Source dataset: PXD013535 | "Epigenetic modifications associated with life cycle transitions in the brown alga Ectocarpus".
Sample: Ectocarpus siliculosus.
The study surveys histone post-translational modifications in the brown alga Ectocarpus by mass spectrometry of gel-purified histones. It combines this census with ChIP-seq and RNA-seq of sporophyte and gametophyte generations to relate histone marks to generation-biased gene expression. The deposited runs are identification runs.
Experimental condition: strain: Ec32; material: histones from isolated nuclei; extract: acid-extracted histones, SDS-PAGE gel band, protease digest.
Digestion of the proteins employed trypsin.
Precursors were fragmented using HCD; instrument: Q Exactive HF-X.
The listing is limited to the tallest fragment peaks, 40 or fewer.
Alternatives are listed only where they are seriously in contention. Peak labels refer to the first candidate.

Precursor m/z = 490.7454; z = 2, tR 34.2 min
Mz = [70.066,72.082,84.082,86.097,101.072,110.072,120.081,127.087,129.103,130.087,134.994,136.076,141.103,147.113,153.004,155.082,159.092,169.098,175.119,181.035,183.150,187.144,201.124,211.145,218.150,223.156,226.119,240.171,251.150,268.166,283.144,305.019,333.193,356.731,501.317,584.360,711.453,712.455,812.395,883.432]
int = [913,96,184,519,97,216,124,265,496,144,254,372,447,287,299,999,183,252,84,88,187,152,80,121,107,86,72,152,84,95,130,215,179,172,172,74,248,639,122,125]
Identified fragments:
- y1 +K, 147.113
- y2 +W, 333.193
- y7, 812.395
- y8 +A, 883.432
- b2 +PA, 169.098
- b3 +G, 226.119
- y1-H2O, 129.103
- y1-NH3, 130.087
- a2, 141.103
- imm(P), 70.066
- imm(K-NH3), 84.082
- imm(Y), 136.076
- imm(W), 159.092
Candidate: PAGTYSAWK 99%
Modifications: none
Molecular formula: C46H65N11O13
Calculated mass: 979.4763 Da
Precursor error: -0.1 ppm
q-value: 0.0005
Protein match: Proteasome subunit alpha type (Esi_0003_0161, D7FW08)
Location: 151-159